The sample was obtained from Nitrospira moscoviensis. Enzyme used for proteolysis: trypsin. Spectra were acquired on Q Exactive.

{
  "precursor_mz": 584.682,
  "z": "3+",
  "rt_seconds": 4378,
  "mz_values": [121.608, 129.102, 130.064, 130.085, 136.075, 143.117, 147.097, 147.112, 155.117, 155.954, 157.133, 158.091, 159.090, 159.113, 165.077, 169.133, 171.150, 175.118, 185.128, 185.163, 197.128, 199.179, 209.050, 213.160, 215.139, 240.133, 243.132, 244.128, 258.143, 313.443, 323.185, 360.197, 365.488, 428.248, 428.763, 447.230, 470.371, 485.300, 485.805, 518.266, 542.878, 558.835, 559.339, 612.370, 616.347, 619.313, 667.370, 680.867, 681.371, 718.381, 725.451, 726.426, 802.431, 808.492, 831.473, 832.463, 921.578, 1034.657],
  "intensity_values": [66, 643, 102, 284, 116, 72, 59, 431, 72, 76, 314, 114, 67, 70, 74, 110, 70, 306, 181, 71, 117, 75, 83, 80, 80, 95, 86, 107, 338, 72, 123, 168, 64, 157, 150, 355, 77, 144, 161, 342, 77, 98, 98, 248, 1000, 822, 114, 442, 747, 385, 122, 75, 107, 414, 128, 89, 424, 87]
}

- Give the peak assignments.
  m/z 175.118: y1
m/z 360.197: y4
m/z 447.230: y5
m/z 518.266: y6
m/z 619.313: y7
m/z 718.381: y8
m/z 831.473: y9
m/z 185.128: b2
m/z 612.370: b6
m/z 808.492: b8
m/z 921.578: b9
m/z 1034.657: b10
m/z 158.091: y1-NH3
m/z 157.133: a2
m/z 428.248: internal-LADK

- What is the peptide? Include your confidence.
  ALADKLPVILVTASGGAR 0.99

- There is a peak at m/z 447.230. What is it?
  The annotation at m/z 447.230 is y5, which stands for the last 5 residues (SGGAR), charge 1+.

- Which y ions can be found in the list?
  y1, y4, y5, y6, y7, y8 and y9.

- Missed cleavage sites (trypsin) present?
  1 (after K5).

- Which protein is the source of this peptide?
  Acetyl-coenzyme A carboxylase carboxyl transferase subunit beta (accD, A0A0K2GA92), residues 150 to 167.